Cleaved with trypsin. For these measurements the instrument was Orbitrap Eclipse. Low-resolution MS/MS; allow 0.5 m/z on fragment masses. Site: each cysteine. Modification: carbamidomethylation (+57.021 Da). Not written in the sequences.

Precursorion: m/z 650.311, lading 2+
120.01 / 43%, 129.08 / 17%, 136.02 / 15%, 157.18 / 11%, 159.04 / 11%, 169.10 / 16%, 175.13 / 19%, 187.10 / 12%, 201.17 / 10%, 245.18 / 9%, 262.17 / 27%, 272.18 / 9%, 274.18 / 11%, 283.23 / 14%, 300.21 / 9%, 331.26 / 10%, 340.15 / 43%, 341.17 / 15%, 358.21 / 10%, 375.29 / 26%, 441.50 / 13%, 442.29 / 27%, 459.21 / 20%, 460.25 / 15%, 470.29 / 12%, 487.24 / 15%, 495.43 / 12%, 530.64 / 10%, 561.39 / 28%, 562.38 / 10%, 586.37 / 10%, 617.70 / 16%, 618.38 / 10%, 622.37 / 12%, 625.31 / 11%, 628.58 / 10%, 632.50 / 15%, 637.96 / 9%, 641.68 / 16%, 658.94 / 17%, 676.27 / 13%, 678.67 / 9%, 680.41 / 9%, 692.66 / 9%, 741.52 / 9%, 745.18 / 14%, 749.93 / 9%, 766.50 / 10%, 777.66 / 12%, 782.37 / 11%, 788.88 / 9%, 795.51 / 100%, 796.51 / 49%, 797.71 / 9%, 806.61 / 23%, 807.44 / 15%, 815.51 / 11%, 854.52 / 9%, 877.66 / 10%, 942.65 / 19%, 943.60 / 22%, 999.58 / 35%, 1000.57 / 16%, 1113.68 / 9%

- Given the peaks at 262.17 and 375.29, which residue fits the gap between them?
  For a gap of 113.12, the match is leucine or isoleucine (L/I), with residue mass 113.08.

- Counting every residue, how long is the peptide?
  It contains 11 residues.

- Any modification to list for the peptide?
  None.

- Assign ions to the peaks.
  - y1, 175.13
- y2, 262.17
- y3, 375.29
- y4, 561.39
- y6, 795.51
- y7, 942.65
- y8, 999.58
- y9, 1113.68
- b2, 187.10
- b4, 358.21
- y1-H2O, 157.18
- y2-NH3, 245.18
- b2-H2O, 169.10
- b3-H2O, 283.23
- b4-H2O, 340.15
- b5-H2O, 487.24
- immonium F, 120.01
- y4 M+1, 562.38
- y6 M+1, 796.51
- y8 M+1, 1000.57

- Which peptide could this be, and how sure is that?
  EGNGFFSWLSR [99%]